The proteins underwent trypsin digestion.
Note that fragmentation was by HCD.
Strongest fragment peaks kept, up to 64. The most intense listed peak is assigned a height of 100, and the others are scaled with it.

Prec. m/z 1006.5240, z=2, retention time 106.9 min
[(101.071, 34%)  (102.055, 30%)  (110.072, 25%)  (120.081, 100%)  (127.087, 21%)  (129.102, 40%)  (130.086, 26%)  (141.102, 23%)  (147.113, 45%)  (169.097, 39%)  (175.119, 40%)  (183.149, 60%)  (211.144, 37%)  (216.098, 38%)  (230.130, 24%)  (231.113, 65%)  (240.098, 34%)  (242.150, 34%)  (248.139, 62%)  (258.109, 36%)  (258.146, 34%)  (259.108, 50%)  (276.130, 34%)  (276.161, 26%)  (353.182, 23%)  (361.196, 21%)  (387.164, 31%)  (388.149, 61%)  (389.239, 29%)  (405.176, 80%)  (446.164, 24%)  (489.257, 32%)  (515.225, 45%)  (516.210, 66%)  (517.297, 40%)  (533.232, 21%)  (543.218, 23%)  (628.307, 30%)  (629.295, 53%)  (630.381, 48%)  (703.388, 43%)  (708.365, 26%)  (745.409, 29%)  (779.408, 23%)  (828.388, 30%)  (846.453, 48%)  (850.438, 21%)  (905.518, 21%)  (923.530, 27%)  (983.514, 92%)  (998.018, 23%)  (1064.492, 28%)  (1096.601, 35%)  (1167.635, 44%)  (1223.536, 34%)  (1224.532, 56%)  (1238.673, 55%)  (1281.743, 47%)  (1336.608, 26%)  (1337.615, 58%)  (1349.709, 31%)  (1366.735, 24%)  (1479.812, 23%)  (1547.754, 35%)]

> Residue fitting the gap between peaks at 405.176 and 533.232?
Taking the difference yields 128.056, in agreement with glutamine (Q), residue mass 128.059.

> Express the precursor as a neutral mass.
Neutral mass: 2011.033 Da; formula: (m/z − 1.00728) × 2.

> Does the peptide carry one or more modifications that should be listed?
No, none.

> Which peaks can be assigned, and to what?
  120.081 immonium F
  983.514 y9
  405.176 b3
  516.210 b4-NH3
  248.139 a2
  388.149 b3-NH3
  1238.673 y12
  629.295 b5-NH3
  259.108 b2-NH3
  630.381 y6
  846.453 y8
  147.113 y1
  515.225 b4-H2O
  1167.635 y11
  129.102 y1-H2O
  517.297 y5
  258.109 int. EQ
  1096.601 y10
  240.098 int. EQ-H2O
  242.150 int. QL
  101.071 a1
  258.146 y2-H2O
  387.164 b3-H2O
  1349.709 y13-NH3
  828.388 b7-NH3
  628.307 b5-H2O
  102.055 immonium E
  745.409 y7
  389.239 y3
  130.086 y1-NH3
  110.072 immonium H
  1366.735 y13
  1479.812 y14
  998.018 parent-NH3 2+
  533.232 b4

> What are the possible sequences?
1. QFEQLQAAIHTDLGALEK (prob. 0.99)
Probably mixed in: FSNNPILC[Carbamidomethyl]NMDTIQWR, charge 2, m/z 1004.97; its peaks: y1 175.119, y2 361.196, y3 489.257, y5 703.388, y9 1223.536, y10 1336.608